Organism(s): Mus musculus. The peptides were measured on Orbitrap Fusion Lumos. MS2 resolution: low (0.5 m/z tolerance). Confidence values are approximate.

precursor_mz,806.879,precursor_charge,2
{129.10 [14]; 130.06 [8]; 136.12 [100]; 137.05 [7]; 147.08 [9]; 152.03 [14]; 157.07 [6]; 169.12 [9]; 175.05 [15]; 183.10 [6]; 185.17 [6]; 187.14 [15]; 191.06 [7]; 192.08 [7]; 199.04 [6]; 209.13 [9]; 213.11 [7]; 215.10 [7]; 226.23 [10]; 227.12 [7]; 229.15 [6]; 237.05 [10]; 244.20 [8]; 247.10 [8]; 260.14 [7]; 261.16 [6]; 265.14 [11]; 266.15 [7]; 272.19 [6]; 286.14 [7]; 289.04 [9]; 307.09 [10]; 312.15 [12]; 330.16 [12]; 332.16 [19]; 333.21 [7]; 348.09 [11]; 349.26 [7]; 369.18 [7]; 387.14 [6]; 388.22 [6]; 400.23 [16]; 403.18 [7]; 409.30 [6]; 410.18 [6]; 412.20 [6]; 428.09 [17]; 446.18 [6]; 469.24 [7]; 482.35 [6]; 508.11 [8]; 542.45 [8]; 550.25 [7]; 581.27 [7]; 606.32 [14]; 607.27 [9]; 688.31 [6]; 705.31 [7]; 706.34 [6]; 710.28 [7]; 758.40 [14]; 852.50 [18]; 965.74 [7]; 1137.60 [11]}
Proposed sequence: YTIGDIFVHS(ph)PQR (prob. 99%)
Modified residues: phosphorylation on S10
Explained intensity: 20%
Species: Mus musculus
Residues the ladder does not order: Y1-T2, I3-S10, P11-Q12
Fragment ions:
y1-H2O 157.07
y1 175.05
a2 237.05
b2-H2O 247.10
b2 265.14
y2-NH3 286.14
y3 400.23
y4-H3PO4 469.24
y5-H3PO4 606.32
y6-H3PO4 705.31
y7-H3PO4 852.50
y10-H3PO4 1137.60